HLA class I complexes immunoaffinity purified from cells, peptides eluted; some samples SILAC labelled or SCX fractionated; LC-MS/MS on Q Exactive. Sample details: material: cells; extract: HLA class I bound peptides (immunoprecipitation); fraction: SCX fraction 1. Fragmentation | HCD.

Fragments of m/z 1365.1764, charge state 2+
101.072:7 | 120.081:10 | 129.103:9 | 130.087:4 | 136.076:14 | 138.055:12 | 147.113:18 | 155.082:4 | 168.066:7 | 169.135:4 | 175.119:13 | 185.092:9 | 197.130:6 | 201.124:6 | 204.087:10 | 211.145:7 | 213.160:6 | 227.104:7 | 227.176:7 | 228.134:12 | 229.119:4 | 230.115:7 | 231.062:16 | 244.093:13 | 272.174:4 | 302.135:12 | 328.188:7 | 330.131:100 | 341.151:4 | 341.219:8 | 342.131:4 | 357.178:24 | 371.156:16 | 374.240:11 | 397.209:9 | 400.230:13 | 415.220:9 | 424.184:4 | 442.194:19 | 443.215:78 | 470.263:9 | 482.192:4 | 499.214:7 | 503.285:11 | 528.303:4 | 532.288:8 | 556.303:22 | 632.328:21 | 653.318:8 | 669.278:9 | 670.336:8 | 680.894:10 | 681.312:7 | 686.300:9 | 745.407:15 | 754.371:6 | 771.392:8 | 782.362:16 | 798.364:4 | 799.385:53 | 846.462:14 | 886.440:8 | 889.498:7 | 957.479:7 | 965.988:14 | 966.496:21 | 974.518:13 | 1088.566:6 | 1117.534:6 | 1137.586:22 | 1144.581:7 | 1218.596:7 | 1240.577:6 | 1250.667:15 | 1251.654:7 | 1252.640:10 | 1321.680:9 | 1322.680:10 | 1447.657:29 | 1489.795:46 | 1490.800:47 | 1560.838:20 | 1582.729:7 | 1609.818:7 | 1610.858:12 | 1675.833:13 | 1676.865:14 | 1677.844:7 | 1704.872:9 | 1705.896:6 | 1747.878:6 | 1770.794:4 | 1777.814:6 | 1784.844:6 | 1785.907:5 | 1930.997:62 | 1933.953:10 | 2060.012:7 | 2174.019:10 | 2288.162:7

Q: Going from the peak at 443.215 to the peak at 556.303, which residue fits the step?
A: Subtraction gives 113.088, which matches the residue mass of leucine or isoleucine (L/I) (113.084).

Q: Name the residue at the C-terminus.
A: The residue is lysine (K).

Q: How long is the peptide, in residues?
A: 25 residues long.

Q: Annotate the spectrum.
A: 147.113 [y1] | 374.240 [y3] | 503.285 [y4] | 632.328 [y5] | 745.407 [y6] | 846.462 [y7] | 974.518 [y8] | 1137.586 [y9] | 1250.667 [y10] | 1321.680 [y11] | 1489.795 [y13] | 1560.838 [y14] | 1675.833 [y15] | 1930.997 [y18] | 965.988 [y18 2+] | 2060.012 [y19] | 231.062 [b2] | 330.131 [b3] | 443.215 [b4] | 556.303 [b5] | 670.336 [b6] | 799.385 [b7] | 1240.577 [b12] | 129.103 [y1-H2O] | 130.087 [y1-NH3] | 957.479 [y8-NH3] | 653.318 [b6-NH3] | 782.362 [b7-NH3] | 302.135 [a3] | 415.220 [a4] | 528.303 [a5] | 771.392 [a7] | 185.092 [PS internal] | 213.160 [VI internal] | 227.104 [EP internal] | 227.176 [IL internal] | 228.134 [LN internal] | 230.115 [QT internal] | 244.093 [NE internal] | 328.188 [DVI internal] | 341.219 [ILN internal] | 357.178 [LNE internal] | 371.156 [PSAD internal] | 442.194 [PSADA internal] | 470.263 [ILNE internal] | 101.072 [Imm-Q] | 136.076 [Imm-Y] | 966.496 [y18 2+ 13C] | 1322.680 [y11 13C] | 1490.800 [y13 13C]

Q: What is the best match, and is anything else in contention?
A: DDVILNEPSADAPAALYQTIEENIK (very high, 99%)